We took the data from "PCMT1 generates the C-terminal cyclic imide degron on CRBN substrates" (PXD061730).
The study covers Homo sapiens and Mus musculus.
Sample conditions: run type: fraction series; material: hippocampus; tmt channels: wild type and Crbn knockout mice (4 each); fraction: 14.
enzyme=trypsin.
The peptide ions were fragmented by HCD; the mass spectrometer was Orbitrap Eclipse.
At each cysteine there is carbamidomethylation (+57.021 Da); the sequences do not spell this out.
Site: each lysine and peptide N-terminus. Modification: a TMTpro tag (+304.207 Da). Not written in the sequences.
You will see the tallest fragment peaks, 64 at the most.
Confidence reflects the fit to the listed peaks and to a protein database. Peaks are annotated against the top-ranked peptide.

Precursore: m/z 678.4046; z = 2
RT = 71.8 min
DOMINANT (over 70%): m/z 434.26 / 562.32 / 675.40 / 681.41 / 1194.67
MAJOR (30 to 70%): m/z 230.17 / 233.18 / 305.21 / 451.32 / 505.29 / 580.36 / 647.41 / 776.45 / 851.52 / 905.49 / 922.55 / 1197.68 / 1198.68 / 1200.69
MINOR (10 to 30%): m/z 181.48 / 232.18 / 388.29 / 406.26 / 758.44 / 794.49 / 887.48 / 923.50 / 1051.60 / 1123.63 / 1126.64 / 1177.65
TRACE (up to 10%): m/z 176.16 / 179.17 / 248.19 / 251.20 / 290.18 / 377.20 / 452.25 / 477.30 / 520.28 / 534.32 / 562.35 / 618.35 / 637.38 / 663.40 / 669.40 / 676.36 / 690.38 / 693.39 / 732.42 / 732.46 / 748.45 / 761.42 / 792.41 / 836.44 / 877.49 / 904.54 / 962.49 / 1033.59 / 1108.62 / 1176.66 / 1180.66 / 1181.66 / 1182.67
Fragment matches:
| m/z | ion |
|---|---|
| 451.32 | y1 |
| 580.36 | y2 |
| 681.41 | y3 |
| 794.49 | y4 |
| 851.52 | y5 |
| 922.55 | y6 |
| 434.26 | b1 |
| 505.29 | b2 |
| 562.32 | b3 |
| 675.40 | b4 |
| 776.45 | b5 |
| 905.49 | b6 |
| 562.35 | y2-H2O |
| 663.40 | y3-H2O |
| 904.54 | y6-H2O |
| 758.44 | b5-H2O |
| 887.48 | b6-H2O |
| 406.26 | a1 |
| 477.30 | a2 |
| 534.32 | a3 |
| 647.41 | a4 |
| 748.45 | a5 |
| 877.49 | a6 |
| 669.40 | precursor-H2O++ |
| 305.21 | tag ion |
Peptide call: EAGITEK, very strong, 99%
Mods: only the fixed ones; Elemental formula: C47[13C]14H104N10[15N]4O19; Monoisotopic mass: 1354.7953 Da; Matched intensity: 60%; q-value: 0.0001; Neutral mass: 1354.795 Da